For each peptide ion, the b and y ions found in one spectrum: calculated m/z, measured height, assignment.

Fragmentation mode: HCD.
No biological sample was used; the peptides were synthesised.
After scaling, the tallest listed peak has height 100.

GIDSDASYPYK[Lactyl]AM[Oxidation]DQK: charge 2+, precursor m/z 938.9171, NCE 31
(147.113 8%) [y1]
(171.113 39%) [b2]
(275.171 9%) [y2]
(286.140 28%) [b3]
(373.172 19%) [b4]
(390.198 17%) [y3]
(488.199 4%) [b5]
(534.755 3%) [y8++]
(537.234 34%) [y4]
(559.236 4%) [b6]
(608.271 35%) [y5]
(695.321 9%) [y11++]
(796.351 6%) [y13++]
(808.387 12%) [y6]
(809.331 7%) [b8]
(906.384 5%) [b9]
(971.450 3%) [y7]
(1068.503 100%) [y8]
(1231.566 17%) [y9]
(1318.598 5%) [y10]
(1389.635 10%) [y11]
(1504.662 9%) [y12]

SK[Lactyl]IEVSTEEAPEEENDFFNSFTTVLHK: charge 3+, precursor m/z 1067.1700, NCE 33
(147.113 29%) [y1]
(201.123 19%) [b3++]
(284.172 10%) [y2]
(288.155 100%) [b2]
(401.239 40%) [b3]
(530.282 26%) [b4]
(629.350 10%) [b5]
(698.420 11%) [y6]
(1027.479 23%) [y17++]
(1046.563 14%) [y9]
(1193.631 18%) [y10]
(1340.700 10%) [y11]
(1569.770 11%) [y13]

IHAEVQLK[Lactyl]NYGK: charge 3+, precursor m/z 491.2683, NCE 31
(147.113 40%) [y1]
(204.134 55%) [y2]
(251.150 56%) [b2]
(275.653 6%) [b5++]
(322.187 26%) [b3]
(339.682 9%) [b6++]
(341.182 6%) [y5++]
(367.198 50%) [y3]
(397.724 1%) [y6++]
(451.230 100%) [b4]
(481.241 75%) [y4]
(550.298 84%) [b5]
(575.809 4%) [y9++]
(611.327 6%) [y10++]
(678.357 28%) [b6]
(679.857 4%) [y11++]
(681.357 78%) [y5]
(791.441 33%) [b7]
(794.441 80%) [y6]
(922.499 5%) [y7]

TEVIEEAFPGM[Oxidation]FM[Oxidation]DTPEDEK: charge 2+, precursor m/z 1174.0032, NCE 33
(147.113 26%) [y1]
(231.098 100%) [b2]
(330.166 82%) [b3]
(617.278 39%) [y5]

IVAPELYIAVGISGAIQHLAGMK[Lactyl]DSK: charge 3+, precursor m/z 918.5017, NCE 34
(147.113 9%) [y1]
(213.160 100%) [b2]
(234.145 37%) [y2]
(284.197 24%) [b3]
(349.172 18%) [y3]
(510.292 6%) [b5]
(529.769 3%) [y9++]
(549.288 23%) [y4]
(623.376 6%) [b6]
(680.328 4%) [y5]
(685.858 4%) [y12++]
(714.369 6%) [y13++]
(737.350 33%) [y6]
(757.885 17%) [y14++]
(786.440 17%) [b7]
(808.387 46%) [y7]
(814.427 9%) [y15++]
(842.938 31%) [y16++]
(892.472 21%) [y17++]
(921.471 32%) [y8]
(927.991 30%) [y18++]
(984.533 12%) [y19++]
(1058.530 47%) [y9]
(1066.064 9%) [y20++]
(1122.606 5%) [y21++]
(1186.589 20%) [y10]
(1235.654 6%) [y23++]
(1299.673 15%) [y11]
(1370.710 5%) [y12]
(1427.731 24%) [y13]
(1514.763 45%) [y14]
(1627.847 6%) [y15]
(1684.869 31%) [y16]
(1783.937 10%) [y17]
(1854.974 11%) [y18]

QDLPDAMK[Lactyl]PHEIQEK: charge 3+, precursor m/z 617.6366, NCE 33
(147.113 16%) [y1]
(244.093 50%) [b2]
(259.153 2%) [y4++]
(276.155 10%) [y2]
(357.177 22%) [b3]
(392.203 10%) [y6++]
(404.214 9%) [y3]
(440.730 12%) [y7++]
(517.298 12%) [y4]
(540.788 11%) [y8++]
(606.308 9%) [y9++]
(641.827 15%) [y10++]
(646.341 12%) [y5]
(699.340 20%) [y11++]
(747.867 41%) [y12++]
(783.400 16%) [y6]
(804.409 2%) [y13++]
(880.452 100%) [y7]
(1080.568 14%) [y8]
(1211.609 7%) [y9]
(1282.646 5%) [y10]
(1397.673 6%) [y11]

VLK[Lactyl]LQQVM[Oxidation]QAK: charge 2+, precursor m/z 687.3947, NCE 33
(147.113 36%) [y1]
(213.160 24%) [b2]
(218.150 17%) [y2]
(346.208 15%) [y3]
(413.276 100%) [b3]
(424.718 5%) [y7++]
(493.244 35%) [y4]
(526.360 4%) [b4]
(581.318 11%) [y9++]
(592.312 27%) [y5]
(637.860 6%) [y10++]
(654.419 5%) [b5]
(720.371 26%) [y6]
(848.429 63%) [y7]
(961.514 80%) [y8]
(1161.630 30%) [y9]

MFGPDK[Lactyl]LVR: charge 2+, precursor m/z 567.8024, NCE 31
(175.119 29%) [y1]
(274.187 7%) [y2]
(279.116 18%) [b2]
(336.138 8%) [b3]
(374.670 1%) [b6++]
(387.271 8%) [y3]
(400.237 34%) [y6++]
(428.748 25%) [y7++]
(433.190 1%) [b4]
(502.282 10%) [y8++]
(587.388 15%) [y4]
(702.414 10%) [y5]
(799.467 16%) [y6]
(856.489 100%) [y7]
(861.417 1%) [b7]
(1003.557 17%) [y8]

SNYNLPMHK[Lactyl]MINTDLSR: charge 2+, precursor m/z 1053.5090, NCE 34
(175.119 24%) [y1]
(202.082 48%) [b2]
(262.151 6%) [y2]
(365.146 27%) [b3]
(375.235 36%) [y3]
(479.188 27%) [b4]
(490.262 5%) [y4]
(591.310 7%) [y5]
(592.273 15%) [b5]
(643.830 20%) [y10++]
(689.325 3%) [b6]
(705.353 18%) [y6]
(709.350 3%) [y11++]
(757.876 27%) [y12++]
(814.418 7%) [y13++]
(818.437 17%) [y7]
(949.477 36%) [y8]
(952.971 1%) [y15++]
(957.425 5%) [b8]
(1149.593 40%) [y9]
(1157.541 5%) [b9]
(1286.652 29%) [y10]
(1401.665 4%) [b11]
(1417.693 13%) [y11]
(1514.745 100%) [y12]
(1627.829 5%) [y13]
(1731.783 1%) [b14]
(1741.872 3%) [y14]

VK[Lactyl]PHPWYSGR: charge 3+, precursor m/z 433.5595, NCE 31
(160.090 4%) [y3++]
(175.119 20%) [y1]
(232.140 13%) [y2]
(300.192 23%) [b2]
(319.172 6%) [y3]
(334.661 4%) [y5++]
(383.188 34%) [y6++]
(451.717 17%) [y7++]
(482.236 30%) [y4]
(500.243 8%) [y8++]
(534.303 16%) [b4]
(600.301 4%) [y9++]
(668.315 30%) [y5]
(765.368 100%) [y6]